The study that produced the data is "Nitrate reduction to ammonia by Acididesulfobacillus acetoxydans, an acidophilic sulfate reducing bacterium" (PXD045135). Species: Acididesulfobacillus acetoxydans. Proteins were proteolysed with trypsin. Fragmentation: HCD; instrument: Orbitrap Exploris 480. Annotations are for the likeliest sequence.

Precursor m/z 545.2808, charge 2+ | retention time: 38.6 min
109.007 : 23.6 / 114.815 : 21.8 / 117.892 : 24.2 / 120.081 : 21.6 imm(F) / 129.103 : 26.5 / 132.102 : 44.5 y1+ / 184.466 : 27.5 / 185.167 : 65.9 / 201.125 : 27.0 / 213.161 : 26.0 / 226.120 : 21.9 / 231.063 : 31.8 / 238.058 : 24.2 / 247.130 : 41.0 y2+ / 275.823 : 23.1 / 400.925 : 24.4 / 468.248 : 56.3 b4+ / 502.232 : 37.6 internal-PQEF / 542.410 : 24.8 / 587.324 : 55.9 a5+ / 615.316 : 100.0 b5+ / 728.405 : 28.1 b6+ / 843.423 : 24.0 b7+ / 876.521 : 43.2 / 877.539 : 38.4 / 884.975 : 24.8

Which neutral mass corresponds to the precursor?
1088.547 Da. Working: subtract the proton mass 1.00728 from the m/z, then multiply by 2.

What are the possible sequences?
LPQEFIDDL [99%]

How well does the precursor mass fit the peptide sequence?
+7.4 ppm, based on a calculated m/z of 545.2768.

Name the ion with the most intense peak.
At m/z 615.316 the ion is b5+, which denotes the first 5 residues (LPQEF), charge 1+.

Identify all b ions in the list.
b4, b5, b6 and b7.